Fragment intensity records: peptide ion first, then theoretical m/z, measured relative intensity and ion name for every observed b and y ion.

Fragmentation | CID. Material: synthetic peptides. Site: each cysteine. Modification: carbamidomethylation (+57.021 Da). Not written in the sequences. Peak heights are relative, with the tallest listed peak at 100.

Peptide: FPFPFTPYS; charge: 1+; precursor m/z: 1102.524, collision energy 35
366.166 25 y3
392.197 14 b3
467.214 18 y4
489.250 16 b4
636.318 14 b5
711.335 100 y6
737.366 70 b6
834.419 3 b7
858.403 47 y7
955.456 11 y8
997.482 30 b8

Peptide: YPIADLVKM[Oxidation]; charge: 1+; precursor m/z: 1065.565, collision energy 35
374.207 4 b3
393.217 4 y3
445.245 5 b4
506.301 7 y4
560.271 20 b5
621.328 6 y5
673.356 37 b6
692.365 13 y6
772.424 100 b7
805.449 4 y7
900.519 73 b8
902.502 3 y8

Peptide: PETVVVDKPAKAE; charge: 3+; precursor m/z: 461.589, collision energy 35
148.060 3 y1
219.098 5 y2
227.103 17 b2
258.145 10 y5++
322.192 20 y6++
328.150 7 b3
347.193 5 y3
379.706 5 y7++
418.230 20 y4
427.219 13 b4
429.240 16 y8++
434.742 10 b8++
478.774 12 y9++
483.269 2 b9++
515.282 60 y5
518.787 4 b10++
526.287 21 b5
528.308 14 y10++
578.832 100 y11++
582.835 9 b11++
618.353 6 b12++
625.356 28 b6
643.377 47 y6
740.383 14 b7
758.404 9 y7
857.473 4 y8
868.477 1 b8
956.541 3 y9

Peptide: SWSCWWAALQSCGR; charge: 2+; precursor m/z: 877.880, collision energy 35
274.119 4 b2
361.151 2 b3
392.171 15 y3
479.203 57 y4
521.181 4 b4
524.753 1 y9++
607.262 75 y5
617.793 4 y10++
697.808 7 y11++
707.261 14 b5
720.346 67 y6
741.324 24 y12++
791.383 90 y7
834.364 10 y13++
862.420 100 y8
893.340 9 b6
964.377 18 b7
1035.414 28 b8
1048.499 66 y9
1148.498 31 b9
1234.579 24 y10
1276.557 28 b10
1363.589 10 b11
1394.609 7 y11
1481.641 12 y12
1523.620 5 b12
1580.641 4 b13

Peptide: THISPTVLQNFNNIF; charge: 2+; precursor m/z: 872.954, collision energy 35
352.198 3 b3
439.230 4 b4
489.274 2 b9++
507.256 1 y4
619.830 2 b11++
637.330 2 b6
654.325 2 y5
676.852 2 b12++
733.873 20 b13++
736.399 21 b7
768.367 14 y6
790.415 100 b14++
822.431 3 y14++
849.483 11 b8
896.426 5 y7
977.541 12 b9
1009.510 15 y8
1091.584 5 b10
1108.579 1 y9
1238.653 5 b11
1306.679 5 y11
1352.696 2 b12
1393.711 1 y12
1466.739 2 b13

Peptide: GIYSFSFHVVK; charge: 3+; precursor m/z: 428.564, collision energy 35
171.113 8 b2
334.176 2 b3
358.708 2 y6++
475.758 13 y8++
557.290 100 y9++

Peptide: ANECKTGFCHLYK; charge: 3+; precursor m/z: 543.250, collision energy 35
186.087 2 b2
280.663 2 y4++
302.131 2 b5++
310.176 32 y2
315.130 3 b3
352.655 3 b6++
360.679 30 y5++
381.166 3 b7++
423.260 24 y3
434.213 28 y6++
454.700 9 b8++
462.723 36 y7++
475.161 14 b4
513.247 74 y8++
534.716 100 b9++
560.319 30 y4
577.295 5 y9++
603.255 28 b5
657.310 35 y10++
659.787 27 b11++
704.303 12 b6
720.350 44 y5
721.831 14 y11++
741.319 44 b12++
761.325 11 b7
778.853 32 y12++
867.418 12 y6
908.393 4 b8
924.440 16 y7
1025.487 12 y8
1068.424 1 b9

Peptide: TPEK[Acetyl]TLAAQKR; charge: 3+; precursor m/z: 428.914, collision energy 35
175.119 3 y1
199.108 9 b2
251.658 6 y4++
287.177 16 y5++
300.155 3 b5++
303.214 3 y2
343.719 6 y6++
356.697 25 b6++
392.216 6 b7++
394.243 16 y7++
479.296 31 y8++
498.256 3 b4
502.310 22 y4
543.817 94 y9++
573.347 22 y5
592.343 100 y10++
599.304 12 b5
712.388 6 b6
783.425 3 b7

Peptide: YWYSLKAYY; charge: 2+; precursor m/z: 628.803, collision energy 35
182.081 4 y1
345.145 6 y2
350.150 51 b2
416.182 2 y3
513.213 10 b3
538.266 6 b8++
544.277 13 y4
547.271 3 y8++
600.245 4 b4
657.361 9 y5
713.329 5 b5
744.393 29 y6
841.424 2 b6
907.456 100 y7
912.461 10 b7
1075.525 38 b8
1093.535 2 y8

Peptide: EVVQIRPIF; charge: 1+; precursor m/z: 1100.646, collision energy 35
376.223 5 y3
456.245 10 b4
532.324 7 y4
569.329 11 b5
645.408 9 y5
725.430 92 b6
773.467 6 y6
822.483 6 b7
872.535 7 y7
935.567 100 b8
971.604 72 y8